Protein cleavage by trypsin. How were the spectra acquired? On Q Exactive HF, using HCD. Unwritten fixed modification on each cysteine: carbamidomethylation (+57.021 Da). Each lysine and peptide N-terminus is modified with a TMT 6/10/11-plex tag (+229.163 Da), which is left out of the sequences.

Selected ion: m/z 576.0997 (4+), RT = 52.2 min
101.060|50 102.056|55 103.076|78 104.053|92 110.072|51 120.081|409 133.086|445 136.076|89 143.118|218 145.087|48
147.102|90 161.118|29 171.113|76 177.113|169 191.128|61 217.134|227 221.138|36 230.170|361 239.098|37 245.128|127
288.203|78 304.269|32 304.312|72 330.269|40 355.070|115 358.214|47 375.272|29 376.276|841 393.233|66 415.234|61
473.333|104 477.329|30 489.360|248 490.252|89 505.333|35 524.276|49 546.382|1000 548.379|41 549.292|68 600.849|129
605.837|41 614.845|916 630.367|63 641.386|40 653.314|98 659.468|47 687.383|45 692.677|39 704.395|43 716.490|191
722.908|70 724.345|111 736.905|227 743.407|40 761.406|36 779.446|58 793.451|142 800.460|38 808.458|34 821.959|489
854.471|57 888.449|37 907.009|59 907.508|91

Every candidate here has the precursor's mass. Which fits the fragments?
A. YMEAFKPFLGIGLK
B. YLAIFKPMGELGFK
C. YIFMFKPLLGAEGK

A. Match counts for b and y ions: 13 for A, 2 for B and 2 for C.

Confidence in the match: very high, 99%
Assignments:
546.382,y3
614.845,b6 2+
376.276,y1
821.959,b10 2+
120.081,Imm-F
230.170,cleaved tag
489.360,y2
217.134,PF-CO internal
736.905,b8 2+
143.118,LG-CO internal
716.490,y5
793.451,b9 2+
245.128,PF internal
653.314,b3
104.053,Imm-M
907.508,b12 2+ iso1
136.076,Imm-Y
171.113,LG internal
393.233,b1
415.234,PFLG internal
907.009,b12 2+
102.056,Imm-E
524.276,b2
358.214,PFL internal
659.468,y4
605.837,b6-H2O 2+
505.333,FK internal